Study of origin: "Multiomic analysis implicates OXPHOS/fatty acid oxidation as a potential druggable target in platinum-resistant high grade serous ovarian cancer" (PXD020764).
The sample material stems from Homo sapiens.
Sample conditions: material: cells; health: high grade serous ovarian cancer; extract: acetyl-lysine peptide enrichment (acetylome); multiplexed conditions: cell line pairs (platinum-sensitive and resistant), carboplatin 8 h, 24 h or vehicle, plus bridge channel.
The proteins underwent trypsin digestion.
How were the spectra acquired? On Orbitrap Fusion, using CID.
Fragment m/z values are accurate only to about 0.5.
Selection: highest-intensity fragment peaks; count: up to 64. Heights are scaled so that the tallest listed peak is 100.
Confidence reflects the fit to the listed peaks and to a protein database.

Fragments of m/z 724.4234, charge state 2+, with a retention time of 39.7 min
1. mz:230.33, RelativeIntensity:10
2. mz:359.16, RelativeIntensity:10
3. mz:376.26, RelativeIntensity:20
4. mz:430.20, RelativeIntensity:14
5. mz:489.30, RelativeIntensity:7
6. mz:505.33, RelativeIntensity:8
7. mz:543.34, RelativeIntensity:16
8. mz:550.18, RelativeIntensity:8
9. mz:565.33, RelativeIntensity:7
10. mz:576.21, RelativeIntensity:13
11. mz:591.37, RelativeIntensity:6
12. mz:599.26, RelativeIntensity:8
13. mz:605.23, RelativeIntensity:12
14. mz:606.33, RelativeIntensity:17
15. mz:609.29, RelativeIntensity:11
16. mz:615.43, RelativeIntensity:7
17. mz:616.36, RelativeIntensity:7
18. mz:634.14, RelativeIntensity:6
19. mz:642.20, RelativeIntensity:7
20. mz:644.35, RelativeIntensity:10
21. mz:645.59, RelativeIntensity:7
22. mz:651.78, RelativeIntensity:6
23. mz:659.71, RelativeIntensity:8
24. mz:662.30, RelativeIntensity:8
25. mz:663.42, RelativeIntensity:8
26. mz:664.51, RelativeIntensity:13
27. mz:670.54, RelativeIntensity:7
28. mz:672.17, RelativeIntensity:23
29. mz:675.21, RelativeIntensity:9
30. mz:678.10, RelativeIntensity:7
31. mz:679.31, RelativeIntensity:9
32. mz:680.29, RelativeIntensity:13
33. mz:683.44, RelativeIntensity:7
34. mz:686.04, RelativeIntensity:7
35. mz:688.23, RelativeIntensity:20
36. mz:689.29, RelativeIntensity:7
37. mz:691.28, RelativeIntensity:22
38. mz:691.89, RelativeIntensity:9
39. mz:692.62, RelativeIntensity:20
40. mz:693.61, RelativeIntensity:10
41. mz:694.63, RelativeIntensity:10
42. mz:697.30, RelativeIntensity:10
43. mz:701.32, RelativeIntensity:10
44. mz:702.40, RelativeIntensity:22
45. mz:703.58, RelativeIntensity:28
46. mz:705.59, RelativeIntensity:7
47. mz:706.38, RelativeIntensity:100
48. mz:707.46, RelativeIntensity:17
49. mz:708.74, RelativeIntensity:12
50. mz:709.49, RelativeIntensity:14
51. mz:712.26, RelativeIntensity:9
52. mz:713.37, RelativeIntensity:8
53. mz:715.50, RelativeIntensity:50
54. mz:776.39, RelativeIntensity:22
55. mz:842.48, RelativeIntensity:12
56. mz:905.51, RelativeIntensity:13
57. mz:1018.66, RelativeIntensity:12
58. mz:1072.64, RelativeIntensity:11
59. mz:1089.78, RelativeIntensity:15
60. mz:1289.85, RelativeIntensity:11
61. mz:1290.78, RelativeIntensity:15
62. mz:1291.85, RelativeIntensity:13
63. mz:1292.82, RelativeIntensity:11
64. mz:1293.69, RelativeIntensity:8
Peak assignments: [(376.26, "y1"), (505.33, "y2"), (606.33, "y3"), (776.39, "y4"), (905.51, "y5"), (1018.66, "y6"), (359.16, "b1"), (430.20, "b2"), (543.34, "b3"), (842.48, "b5"), (644.35, "a4"), (1072.64, "b7 or y7-NH3"), (715.50, "parent-H2O++")]
Putative peptide: [+229.1629]-EALEK[+42.0106]TEK[+229.1629]
Match probability: 99%
Alternative assignments: none close
Modified residues: a TMT 6/10/11-plex tag on the N-terminus, acetylation on K5 and a TMT 6/10/11-plex tag on K8
Elemental formula: C58[13C]8H112N12[15N]2O21
Calculated mass: 1446.8336 Da
Mass error: -0.9 ppm
Explained intensity: 25%
Protein match: Alpha-actinin-4 (ACTN4, O43707)
Protein positions: 514-521
Protein's organism: Homo sapiens
Measured neutral mass: 1446.832 Da
Order taken from the database: none